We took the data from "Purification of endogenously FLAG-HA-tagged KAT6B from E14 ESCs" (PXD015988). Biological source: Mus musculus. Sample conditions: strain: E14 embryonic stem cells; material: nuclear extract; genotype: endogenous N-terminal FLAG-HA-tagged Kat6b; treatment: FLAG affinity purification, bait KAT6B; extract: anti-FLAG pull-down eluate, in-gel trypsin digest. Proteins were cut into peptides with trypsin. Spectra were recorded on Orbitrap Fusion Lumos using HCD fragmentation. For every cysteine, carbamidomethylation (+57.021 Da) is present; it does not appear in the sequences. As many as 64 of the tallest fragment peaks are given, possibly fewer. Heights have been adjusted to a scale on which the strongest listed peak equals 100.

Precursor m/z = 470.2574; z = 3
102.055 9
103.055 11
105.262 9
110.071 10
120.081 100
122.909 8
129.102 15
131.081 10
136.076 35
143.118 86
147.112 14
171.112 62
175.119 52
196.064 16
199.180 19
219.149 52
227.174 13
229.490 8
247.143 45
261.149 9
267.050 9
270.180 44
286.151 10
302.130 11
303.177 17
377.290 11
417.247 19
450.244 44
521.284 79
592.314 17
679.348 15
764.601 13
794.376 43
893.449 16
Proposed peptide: AVVFVVDSAAFQR (0.99)
Mods: none | Molecular formula: C65H101N17O18 | Theoretical neutral mass: 1407.7510 Da | Intensity explained: 76% | Bond coverage: 11 of 12 | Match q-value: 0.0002 | Observed mass: 1407.750 Da | Order taken from the database: A1-V2
Peak identities:
* 120.08 = F immonium
* 143.12 = a2+
* 171.11 = b2+
* 175.12 = y1+
* 219.15 = internal VF-CO
* 247.14 = internal VF
* 261.15 = y4++
* 270.18 = b3+
* 286.15 = y2-NH3+
* 303.18 = y2+
* 417.25 = b4+
* 450.24 = y3+
* 521.28 = y4+
* 592.31 = y5+
* 679.35 = y6+
* 794.38 = y7+
* 893.45 = y8+